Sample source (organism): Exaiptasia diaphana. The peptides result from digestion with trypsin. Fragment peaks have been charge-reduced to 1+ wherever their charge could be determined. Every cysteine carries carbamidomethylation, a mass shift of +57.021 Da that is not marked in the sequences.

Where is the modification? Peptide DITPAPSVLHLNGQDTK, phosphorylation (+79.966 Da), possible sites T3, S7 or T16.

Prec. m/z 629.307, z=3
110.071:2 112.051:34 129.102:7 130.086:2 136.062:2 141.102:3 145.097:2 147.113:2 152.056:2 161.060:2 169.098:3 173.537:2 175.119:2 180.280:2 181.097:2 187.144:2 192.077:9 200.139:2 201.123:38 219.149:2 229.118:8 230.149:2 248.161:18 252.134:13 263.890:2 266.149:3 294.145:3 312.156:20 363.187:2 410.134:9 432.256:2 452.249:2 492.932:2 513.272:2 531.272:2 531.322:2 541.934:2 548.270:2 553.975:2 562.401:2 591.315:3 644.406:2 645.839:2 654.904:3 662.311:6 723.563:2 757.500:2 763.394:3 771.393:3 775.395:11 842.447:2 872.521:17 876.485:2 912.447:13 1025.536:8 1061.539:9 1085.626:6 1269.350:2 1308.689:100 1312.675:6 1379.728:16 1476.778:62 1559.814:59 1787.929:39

y12 at 1308.689, y13 at 1379.728 and y14 at 1476.778 can be explained by T3 but not by S7. The fragment evidence, y2 at 248.161, y12 at 1308.689 and y14 at 1476.778, agrees with T3 but not with T16. Site = T3; peptide = DIT(+79.97)PAPSVLHLNGQDTK.

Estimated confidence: 99%
Fragment matches:
110.07 immonium H
129.10 y1-H2O
130.09 y1-NH3
141.10 internal PA-CO
147.11 y1
169.10 internal PA
201.12 a2
229.12 b2
230.15 y2-H2O
248.16 y2
266.15 internal PAP
312.16 b3-H3PO4
363.19 y3
410.13 b3
452.25 internal PAPSV
492.93 y14+++
513.27 y9++
548.27 y5
645.84 y12-H2O++
662.31 y6
763.39 b8-H3PO4
775.40 y7
876.49 b9-H3PO4
912.45 y8
1025.54 y9
1308.69 y12
1379.73 y13
1476.78 y14
1559.81 y15-H3PO4